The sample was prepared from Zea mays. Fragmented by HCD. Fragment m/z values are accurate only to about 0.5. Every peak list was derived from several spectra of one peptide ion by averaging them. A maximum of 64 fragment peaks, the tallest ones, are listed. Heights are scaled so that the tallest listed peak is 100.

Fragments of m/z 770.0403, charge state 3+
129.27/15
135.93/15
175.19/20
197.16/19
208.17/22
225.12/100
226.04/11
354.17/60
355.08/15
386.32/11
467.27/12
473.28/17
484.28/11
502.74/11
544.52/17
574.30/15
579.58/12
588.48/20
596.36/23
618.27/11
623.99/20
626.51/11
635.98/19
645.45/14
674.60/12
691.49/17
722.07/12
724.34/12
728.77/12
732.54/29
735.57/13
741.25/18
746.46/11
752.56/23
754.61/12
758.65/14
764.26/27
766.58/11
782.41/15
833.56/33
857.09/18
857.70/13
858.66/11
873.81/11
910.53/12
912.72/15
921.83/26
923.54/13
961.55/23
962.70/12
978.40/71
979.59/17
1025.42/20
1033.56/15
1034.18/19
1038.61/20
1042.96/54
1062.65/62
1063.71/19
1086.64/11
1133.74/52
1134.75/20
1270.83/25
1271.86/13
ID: SHELEWQQHATQTSTAGGALR
P(correct): 0.99
Also possible: none found
PTMs: none
Formula: C97H150N32O34
Monoisotopic mass: 2307.0992 Da
Matched intensity: 66%
Cleavages seen: 16 of 20
Annotation: 175.19 y1, 473.28 y5, 544.52 y6, 645.45 y7, 732.54 y8, 833.56 y9, 961.55 y10, 1062.65 y11, 1133.74 y12, 1270.83 y13, 635.98 y13 2+, 857.09 y16 2+, 921.83 y17 2+, 978.40 y18 2+, 1042.96 y19 2+, 225.12 b2, 354.17 b3, 467.27 b4, 596.36 b5, 782.41 b6, 910.53 b7, 1038.61 b8, 588.48 b9 2+, 623.99 b10 2+, 912.72 y17-H2O 2+, 197.16 a2, 674.60 b11 2+ or b19 3+, 355.08 b3 isotope, 962.70 y10 isotope, 1063.71 y11 isotope, 1134.75 y12 isotope, 1271.86 y13 isotope